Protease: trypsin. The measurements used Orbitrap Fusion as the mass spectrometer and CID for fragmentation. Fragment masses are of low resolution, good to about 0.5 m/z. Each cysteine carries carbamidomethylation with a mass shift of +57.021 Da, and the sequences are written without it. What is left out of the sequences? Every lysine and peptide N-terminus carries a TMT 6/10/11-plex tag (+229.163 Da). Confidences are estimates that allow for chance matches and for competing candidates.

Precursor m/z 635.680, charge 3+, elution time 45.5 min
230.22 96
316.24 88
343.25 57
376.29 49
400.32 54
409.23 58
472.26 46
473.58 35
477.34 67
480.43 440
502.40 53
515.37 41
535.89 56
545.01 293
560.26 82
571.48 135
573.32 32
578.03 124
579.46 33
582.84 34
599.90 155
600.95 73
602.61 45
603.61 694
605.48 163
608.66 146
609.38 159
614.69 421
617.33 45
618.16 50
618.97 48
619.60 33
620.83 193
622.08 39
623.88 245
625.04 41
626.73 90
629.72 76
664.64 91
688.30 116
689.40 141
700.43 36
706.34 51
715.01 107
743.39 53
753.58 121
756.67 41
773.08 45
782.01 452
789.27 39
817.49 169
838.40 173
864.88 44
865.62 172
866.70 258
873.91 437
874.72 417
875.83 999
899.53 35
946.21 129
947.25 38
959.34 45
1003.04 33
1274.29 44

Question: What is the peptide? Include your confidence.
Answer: LGCQEEGAAEVKR [99%]

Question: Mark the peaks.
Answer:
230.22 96 ?
316.24 88 y3^2
343.25 57 b1
376.29 49 ?
400.32 54 b2
409.23 58 ?
472.26 46 ?
473.58 35 b6^2
477.34 67 ?
480.43 440 y7^2
502.40 53 ?
515.37 41 y2-NH3
535.89 56 ?
545.01 293 y8^2
560.26 82 b3
571.48 135 ?
573.32 32 b9^2
578.03 124 ?
579.46 33 ?
582.84 34 ?
599.90 155 ?
600.95 73 ?
602.61 45 ?
603.61 694 ?
605.48 163 ?
608.66 146 ?
609.38 159 y9^2
614.69 421 ?
617.33 45 ?
618.16 50 ?
618.97 48 ?
619.60 33 ?
620.83 193 ?
622.08 39 ?
623.88 245 ?
625.04 41 ?
626.73 90 ?
629.72 76 ?
664.64 91 ?
688.30 116 b4
689.40 141 ?
700.43 36 ?
706.34 51 ?
715.01 107 ?
743.39 53 y4-NH3
753.58 121 y11^2
756.67 41 ?
773.08 45 ?
782.01 452 y12^2
789.27 39 ?
817.49 169 b5
838.40 173 ?
864.88 44 ?
865.62 172 ?
866.70 258 ?
873.91 437 ?
874.72 417 ?
875.83 999 ?
899.53 35 ?
946.21 129 b6
947.25 38 b6 isotope
959.34 45 y7
1003.04 33 ?
1274.29 44 ?

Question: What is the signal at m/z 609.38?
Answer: The peak at m/z 609.38 is y9^2: the last 9 residues (EEGAAEVKR), charge 2+.

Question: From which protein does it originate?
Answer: G protein-coupled receptor kinase 5 (GRK5, P34947), residues 432 to 444.

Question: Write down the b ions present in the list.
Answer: b1, b2, b3, b4, b5, b6 and b9.